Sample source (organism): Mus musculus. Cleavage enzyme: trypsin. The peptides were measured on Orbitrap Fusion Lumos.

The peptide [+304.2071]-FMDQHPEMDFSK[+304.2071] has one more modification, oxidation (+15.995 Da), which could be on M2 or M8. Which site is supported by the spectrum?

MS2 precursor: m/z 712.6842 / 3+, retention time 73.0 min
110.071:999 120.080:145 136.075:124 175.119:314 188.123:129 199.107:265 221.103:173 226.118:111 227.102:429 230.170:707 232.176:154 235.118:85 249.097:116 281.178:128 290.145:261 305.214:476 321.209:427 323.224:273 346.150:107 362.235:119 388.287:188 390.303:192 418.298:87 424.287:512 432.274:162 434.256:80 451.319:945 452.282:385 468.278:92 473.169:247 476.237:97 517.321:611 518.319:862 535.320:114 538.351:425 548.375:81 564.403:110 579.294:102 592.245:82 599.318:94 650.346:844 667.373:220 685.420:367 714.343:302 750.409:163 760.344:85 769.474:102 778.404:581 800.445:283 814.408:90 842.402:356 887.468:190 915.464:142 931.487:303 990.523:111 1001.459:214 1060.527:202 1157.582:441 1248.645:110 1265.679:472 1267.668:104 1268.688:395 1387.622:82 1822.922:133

The fragment evidence, b4 at 842.402, y5 at 931.487 and y7 at 1157.582, agrees with M2 but not with M8. The peptide is [+304.2071]-FM[+15.9949]DQHPEMDFSK[+304.2071]; the site is M2.

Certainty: near certain
Peak identities: immonium H at 110.07 | immonium F at 120.08 | intact tag at 305.21 | a1 at 424.29 | y1 at 451.32 | b1 at 452.28 | int PEMD at 473.17 | b2-CH4SO at 535.32 | y2 at 538.35 | y7^2 at 579.29 | b2 at 599.32 | b3-CH4SO at 650.35 | y3 at 685.42 | b3 at 714.34 | b4-CH4SO at 778.40 | y4 at 800.45 | a4 at 814.41 | b4 at 842.40 | b5-CH4SO at 915.46 | y5 at 931.49 | y6 at 1060.53 | y7 at 1157.58 | b9-CH4SO at 1387.62